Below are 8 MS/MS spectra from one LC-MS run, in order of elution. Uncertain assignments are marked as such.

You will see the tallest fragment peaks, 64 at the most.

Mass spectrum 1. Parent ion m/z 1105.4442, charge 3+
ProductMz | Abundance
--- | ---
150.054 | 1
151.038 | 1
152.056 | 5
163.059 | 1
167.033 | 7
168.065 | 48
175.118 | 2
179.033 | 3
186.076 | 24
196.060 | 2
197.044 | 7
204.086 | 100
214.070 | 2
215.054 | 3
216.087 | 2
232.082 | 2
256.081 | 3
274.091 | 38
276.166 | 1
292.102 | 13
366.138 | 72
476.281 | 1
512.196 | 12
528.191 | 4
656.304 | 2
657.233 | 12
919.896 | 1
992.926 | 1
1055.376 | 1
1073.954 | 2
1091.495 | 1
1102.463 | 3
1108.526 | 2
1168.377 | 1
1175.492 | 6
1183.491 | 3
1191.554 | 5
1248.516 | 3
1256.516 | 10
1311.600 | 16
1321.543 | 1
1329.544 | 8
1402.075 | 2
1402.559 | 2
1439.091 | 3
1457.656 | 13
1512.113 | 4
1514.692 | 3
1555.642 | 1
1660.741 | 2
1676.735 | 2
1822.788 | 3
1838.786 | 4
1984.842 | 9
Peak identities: 175.12 (y1 +R), 276.17 (y2 +T), 476.28 (y4 +TV), 168.07 (HexNAc-2H2O), 186.08 (HexNAc-H2O), 204.09 (HexNAc), 274.09 (NeuAc-H2O), 292.10 (NeuAc), 366.14 (HexHexNAc), 512.20 (HexHexNAcFuc), 528.19 (Hex2HexNAc), 656.30 (Y1++), 657.23 (HexHexNAcNeuAc), 919.90 (Y4++), 1108.53 (Y0), 1311.60 (Y1), 1457.66 (Y1+Fuc), 1514.69 (Y2), 1660.74 (Y2+Fuc), 1676.74 (Y3), 1838.79 (Y4)
Proposed sequence: GC[+57.0215]MANVTVTR carrying about 2206 Da of N-glycan of unsettled composition (90%)
Precursor neutral mass: 3313.311 Da

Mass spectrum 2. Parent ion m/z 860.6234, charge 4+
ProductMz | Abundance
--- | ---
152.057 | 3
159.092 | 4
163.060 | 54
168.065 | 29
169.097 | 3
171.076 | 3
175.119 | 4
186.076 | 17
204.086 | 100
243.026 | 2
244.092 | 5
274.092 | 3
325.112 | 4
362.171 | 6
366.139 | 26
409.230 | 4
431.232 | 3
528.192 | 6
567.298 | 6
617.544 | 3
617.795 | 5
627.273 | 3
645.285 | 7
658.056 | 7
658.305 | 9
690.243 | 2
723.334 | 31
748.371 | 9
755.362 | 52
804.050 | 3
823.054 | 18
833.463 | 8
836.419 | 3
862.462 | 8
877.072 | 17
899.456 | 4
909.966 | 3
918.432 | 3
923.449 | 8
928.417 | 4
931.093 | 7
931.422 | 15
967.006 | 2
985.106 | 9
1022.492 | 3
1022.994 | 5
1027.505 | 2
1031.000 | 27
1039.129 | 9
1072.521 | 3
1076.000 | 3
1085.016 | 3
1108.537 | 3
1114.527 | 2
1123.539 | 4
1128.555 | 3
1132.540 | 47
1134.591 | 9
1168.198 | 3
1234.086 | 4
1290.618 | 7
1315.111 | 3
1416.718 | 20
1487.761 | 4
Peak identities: 175.12 (y1 +R), 409.23 (y3 +PH), 723.33 (y6 +PGC[+57.0215]), 362.17 (y6++), 836.42 (y7 +L), 923.45 (y8 +S), 567.30 (y10++ +PL), 1416.72 (y12 +PW), 1487.76 (y13 +A), 244.09 (b2 +NE), 645.29 (b6), 928.42 (b8 +PW), 627.27 (b6-H2O), 168.07 (HexNAc-2H2O), 186.08 (HexNAc-H2O), 204.09 (HexNAc), 366.14 (HexHexNAc), 528.19 (Hex2HexNAc), 617.54 (Y2++++), 658.06 (Y3++++), 755.36 (Y1+++), 823.05 (Y2+++), 877.07 (Y3+++), 931.09 (Y4+++), 985.11 (Y5+++), 1031.00 (Y0++), 1132.54 (Y1++), 1234.09 (Y2++), 1315.11 (Y3++), 169.10 (internal AP), 159.09 (immonium W), 617.80 (Y2++++ iso1), 658.31 (Y3++++ iso1), 931.42 (Y4+++ iso1)
Proposed sequence: NESDKAPWPLSLPGC[+57.0215]PHR carrying about 1378 Da of N-glycan of unsettled composition (90%)
Precursor neutral mass: 3438.464 Da

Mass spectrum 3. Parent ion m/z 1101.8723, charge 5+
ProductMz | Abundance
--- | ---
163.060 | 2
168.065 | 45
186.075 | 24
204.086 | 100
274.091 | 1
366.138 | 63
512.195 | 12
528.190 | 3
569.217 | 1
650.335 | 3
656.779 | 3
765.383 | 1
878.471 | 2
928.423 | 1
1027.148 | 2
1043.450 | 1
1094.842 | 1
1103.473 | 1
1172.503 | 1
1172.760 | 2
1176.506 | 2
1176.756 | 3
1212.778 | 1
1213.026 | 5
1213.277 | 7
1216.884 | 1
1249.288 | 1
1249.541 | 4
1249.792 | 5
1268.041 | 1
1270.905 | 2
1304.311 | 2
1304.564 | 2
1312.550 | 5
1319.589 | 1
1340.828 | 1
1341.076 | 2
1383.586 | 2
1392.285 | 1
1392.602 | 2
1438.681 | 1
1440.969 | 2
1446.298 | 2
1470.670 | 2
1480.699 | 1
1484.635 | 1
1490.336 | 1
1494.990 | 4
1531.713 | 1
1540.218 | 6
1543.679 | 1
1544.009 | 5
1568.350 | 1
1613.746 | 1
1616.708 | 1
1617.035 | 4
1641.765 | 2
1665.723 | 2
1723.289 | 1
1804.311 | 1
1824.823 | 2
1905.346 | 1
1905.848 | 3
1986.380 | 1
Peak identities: 650.34 (y6), 928.42 (y8 +YD), 1043.45 (y9 +D), 1312.55 (y12 +PGD), 656.78 (y12++), 1383.59 (y13 +A), 1484.64 (y14 +T), 765.38 (b8), 878.47 (b9 +I), 168.07 (HexNAc-2H2O), 186.08 (HexNAc-H2O), 204.09 (HexNAc), 366.14 (HexHexNAc), 512.20 (HexHexNAcFuc), 528.19 (Hex2HexNAc), 1027.15 (Y1+++), 1094.84 (Y2+++), 1438.68 (Y0++), 1540.22 (Y1++), 1641.77 (Y2++)
Proposed sequence: AEIHGGSLINLTWTAPGDDYDHGTAHK, glycosylated (about 2629 Da of glycan, composition uncertain) (90%)
Precursor neutral mass: 5504.325 Da

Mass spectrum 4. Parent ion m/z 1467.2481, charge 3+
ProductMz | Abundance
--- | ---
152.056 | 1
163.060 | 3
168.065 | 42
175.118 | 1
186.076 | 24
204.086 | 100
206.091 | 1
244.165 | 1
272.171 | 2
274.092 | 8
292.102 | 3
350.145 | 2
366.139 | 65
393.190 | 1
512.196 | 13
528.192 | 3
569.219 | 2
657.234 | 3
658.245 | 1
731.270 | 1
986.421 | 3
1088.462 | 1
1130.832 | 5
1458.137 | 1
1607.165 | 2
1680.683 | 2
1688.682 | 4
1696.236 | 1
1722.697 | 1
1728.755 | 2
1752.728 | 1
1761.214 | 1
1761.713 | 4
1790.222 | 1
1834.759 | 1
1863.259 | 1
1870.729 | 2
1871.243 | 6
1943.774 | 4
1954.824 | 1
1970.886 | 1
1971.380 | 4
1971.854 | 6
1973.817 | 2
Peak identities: none made
Proposed sequence: no confident match
Precursor neutral mass: 4398.722 Da

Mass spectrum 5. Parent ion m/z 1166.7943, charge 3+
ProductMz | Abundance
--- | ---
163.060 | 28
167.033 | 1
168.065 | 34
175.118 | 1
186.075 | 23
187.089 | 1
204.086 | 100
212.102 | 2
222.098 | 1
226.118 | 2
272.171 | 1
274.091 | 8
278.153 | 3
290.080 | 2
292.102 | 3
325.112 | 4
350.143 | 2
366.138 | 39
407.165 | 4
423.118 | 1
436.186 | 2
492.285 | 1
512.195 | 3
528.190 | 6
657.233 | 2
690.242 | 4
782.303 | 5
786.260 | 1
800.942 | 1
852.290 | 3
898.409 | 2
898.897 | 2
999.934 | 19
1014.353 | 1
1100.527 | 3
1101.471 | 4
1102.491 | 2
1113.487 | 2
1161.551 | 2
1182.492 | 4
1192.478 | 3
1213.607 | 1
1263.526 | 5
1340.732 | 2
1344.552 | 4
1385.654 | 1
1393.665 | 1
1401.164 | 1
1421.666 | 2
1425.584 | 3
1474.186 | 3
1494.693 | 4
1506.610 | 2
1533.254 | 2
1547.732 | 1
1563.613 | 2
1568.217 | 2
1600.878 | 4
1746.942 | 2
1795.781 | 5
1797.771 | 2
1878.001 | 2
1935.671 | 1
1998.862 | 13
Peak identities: 278.15 (y2 +MK), 492.29 (y4 +TL), 423.12 (b3 +MMC[+57.0215]), 786.26 (b6 +ESF), 168.07 (HexNAc-2H2O), 186.08 (HexNAc-H2O), 204.09 (HexNAc), 366.14 (HexHexNAc), 528.19 (Hex2HexNAc), 898.41 (Y0++), 999.93 (Y1++), 1101.47 (Y2++), 1182.49 (Y3++), 1263.53 (Y4++), 1344.55 (Y5++), 1795.78 (Y0), 1998.86 (Y1), 290.08 (internal C[+57.0215]E)
Proposed sequence: MMC[+57.0215]ESFIYNQTLMK, glycosylated (about 1703 Da of glycan, composition uncertain) (90%)
Precursor neutral mass: 3497.361 Da

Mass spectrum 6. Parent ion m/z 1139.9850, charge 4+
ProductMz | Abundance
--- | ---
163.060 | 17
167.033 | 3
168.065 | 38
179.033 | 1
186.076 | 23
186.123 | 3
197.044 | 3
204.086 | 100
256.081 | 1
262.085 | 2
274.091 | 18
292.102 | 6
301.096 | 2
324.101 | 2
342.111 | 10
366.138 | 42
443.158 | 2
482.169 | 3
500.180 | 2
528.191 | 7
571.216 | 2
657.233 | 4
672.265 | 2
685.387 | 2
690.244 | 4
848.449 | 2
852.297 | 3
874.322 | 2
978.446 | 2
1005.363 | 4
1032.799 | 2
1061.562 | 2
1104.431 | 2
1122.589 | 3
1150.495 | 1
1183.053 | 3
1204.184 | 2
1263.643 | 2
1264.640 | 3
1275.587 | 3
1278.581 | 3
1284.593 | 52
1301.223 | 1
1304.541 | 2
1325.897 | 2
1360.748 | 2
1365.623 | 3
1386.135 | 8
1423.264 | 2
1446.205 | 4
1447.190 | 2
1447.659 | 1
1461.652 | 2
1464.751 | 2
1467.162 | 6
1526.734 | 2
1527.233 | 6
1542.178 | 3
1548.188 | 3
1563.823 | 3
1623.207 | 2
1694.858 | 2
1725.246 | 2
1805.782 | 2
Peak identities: 342.11 (y2 +C[+57.0215]Y), 443.16 (y3 +T), 500.18 (y4 +G), 571.22 (y5 +A), 672.27 (y6 +T), 874.32 (y8 +SD), 1005.36 (y9 +M), 1104.43 (y10 +V), 1304.54 (y12 +SL), 685.39 (b7), 848.45 (b8 +Y), 1061.56 (b10 +NV), 1360.75 (b13 +SLV), 324.10 (y2-H2O), 482.17 (y4-H2O), 168.07 (HexNAc-2H2O), 186.08 (HexNAc-H2O), 204.09 (HexNAc), 366.14 (HexHexNAc), 528.19 (Hex2HexNAc), 978.45 (Y3+++), 1183.05 (Y0++), 1284.59 (Y1++), 1386.14 (Y2++), 1467.16 (Y3++), 1548.19 (Y4++), 186.12 (internal GK), 262.09 (internal TC[+57.0215])
Proposed sequence: STGKPTLYNVSLVMSDTAGTC[+57.0215]Y carrying about 2191 Da of N-glycan of unsettled composition, taking the precursor as the M+1 isotope peak (90%)
Precursor neutral mass: 4555.911 Da

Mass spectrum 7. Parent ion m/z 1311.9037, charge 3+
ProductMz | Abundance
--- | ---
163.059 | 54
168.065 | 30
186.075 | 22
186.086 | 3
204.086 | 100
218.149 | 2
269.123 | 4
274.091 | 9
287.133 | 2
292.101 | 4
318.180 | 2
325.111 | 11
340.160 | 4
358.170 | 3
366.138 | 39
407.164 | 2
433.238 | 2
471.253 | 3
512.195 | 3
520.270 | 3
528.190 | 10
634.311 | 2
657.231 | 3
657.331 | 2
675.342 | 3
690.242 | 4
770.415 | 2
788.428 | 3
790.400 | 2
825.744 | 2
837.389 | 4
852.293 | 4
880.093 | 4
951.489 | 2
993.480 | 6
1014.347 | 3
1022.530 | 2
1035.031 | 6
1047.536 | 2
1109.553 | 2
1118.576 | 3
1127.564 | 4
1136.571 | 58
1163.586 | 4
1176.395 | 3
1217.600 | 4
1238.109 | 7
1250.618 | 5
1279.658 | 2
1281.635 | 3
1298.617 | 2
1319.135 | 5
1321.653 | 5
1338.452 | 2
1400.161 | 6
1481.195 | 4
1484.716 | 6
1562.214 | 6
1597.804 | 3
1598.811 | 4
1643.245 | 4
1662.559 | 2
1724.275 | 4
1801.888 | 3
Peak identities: 218.15 (y2 +AK), 433.24 (y4 +SQ), 520.27 (y5 +S), 634.31 (y6 +N), 790.40 (y8 +GV), 1047.54 (y11 +SGL), 1118.58 (y12 +A), 1281.64 (y13 +Y), 1598.81 (y16 +GFL), 186.09 (b2 +GQ), 287.13 (b3 +T), 358.17 (b4 +A), 471.25 (b5 +L), 675.34 (b7 +GF), 788.43 (b8 +L), 951.49 (b9 +Y), 1022.53 (b10 +A), 1109.55 (b11 +S), 1279.66 (b13 +GL), 269.12 (b3-H2O), 340.16 (b4-H2O), 657.33 (b7-H2O), 770.42 (b8-H2O), 168.07 (HexNAc-2H2O), 186.08 (HexNAc-H2O), 204.09 (HexNAc), 366.14 (HexHexNAc), 528.19 (Hex2HexNAc), 825.74 (Y2+++), 1035.03 (Y0++), 1136.57 (Y1++), 1238.11 (Y2++), 1319.14 (Y3++), 1400.16 (Y4++), 1481.20 (Y5++), 318.18 (internal LGF)
Proposed sequence: GQTALGFLYASGLGVNSSQAK plus an N-glycan near 1865 Da; its composition is open (90%)
Precursor neutral mass: 3932.689 Da

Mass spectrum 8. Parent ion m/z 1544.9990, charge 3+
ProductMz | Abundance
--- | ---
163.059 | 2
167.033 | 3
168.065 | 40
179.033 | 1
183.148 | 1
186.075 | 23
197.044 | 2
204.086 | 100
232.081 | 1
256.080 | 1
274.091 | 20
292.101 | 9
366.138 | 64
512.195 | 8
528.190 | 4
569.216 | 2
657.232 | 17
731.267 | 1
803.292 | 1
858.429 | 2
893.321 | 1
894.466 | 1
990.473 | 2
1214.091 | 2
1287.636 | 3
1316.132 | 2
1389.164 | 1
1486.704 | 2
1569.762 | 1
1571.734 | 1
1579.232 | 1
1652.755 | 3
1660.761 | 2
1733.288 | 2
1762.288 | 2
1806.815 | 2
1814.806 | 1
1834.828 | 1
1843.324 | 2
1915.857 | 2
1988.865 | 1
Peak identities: none made
Proposed sequence: unidentified
Precursor neutral mass: 4631.975 Da

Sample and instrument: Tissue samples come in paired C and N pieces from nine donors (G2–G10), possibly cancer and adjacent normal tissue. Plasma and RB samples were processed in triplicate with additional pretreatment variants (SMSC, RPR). Protease for the digest: trypsin. Which fragmentation method? HCD.